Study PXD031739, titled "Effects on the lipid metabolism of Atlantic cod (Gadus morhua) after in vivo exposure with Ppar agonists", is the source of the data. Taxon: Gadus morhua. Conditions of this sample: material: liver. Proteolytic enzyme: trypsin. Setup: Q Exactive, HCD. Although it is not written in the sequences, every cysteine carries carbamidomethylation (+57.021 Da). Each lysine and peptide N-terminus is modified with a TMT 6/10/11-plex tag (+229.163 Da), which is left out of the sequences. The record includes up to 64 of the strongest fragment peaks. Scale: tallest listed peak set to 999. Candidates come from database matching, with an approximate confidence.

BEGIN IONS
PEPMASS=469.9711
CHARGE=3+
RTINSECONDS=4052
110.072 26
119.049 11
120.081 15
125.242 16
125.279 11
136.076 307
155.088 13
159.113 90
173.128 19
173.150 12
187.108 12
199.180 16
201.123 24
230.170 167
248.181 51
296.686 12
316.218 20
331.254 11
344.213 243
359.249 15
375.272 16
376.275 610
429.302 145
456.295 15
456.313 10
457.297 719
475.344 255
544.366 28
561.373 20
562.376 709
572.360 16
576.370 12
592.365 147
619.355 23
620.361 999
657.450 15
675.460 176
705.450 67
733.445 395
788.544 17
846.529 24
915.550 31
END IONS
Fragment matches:
ion	m/z
y1 +K	376.275
y2 +V	475.344
y3 +S	562.376
y4 +I	675.460
y5 +I	788.544
b1 +N	344.213
b2 +L	457.297
b3 +Y	620.361
b4 +I	733.445
b5 +I	846.529
y1-NH3	359.249
y3-H2O	544.366
y4-H2O	657.450
b6-H2O	915.550
a1	316.218
a2	429.302
a3	592.365
a4	705.450
internal SV-CO	159.113
internal IS-CO	173.128
internal SV	187.108
internal IS	201.123
Imm-Y	136.076
tag ion	230.170
Matches:
  NLYIISVK, probability 99%
Mods: only the fixed ones | Precursor error: +0.8 ppm | Backbone bonds with an ion: 7 of 7 | Precursor neutral mass: 1406.891 Da | Order not shown by the fragments: none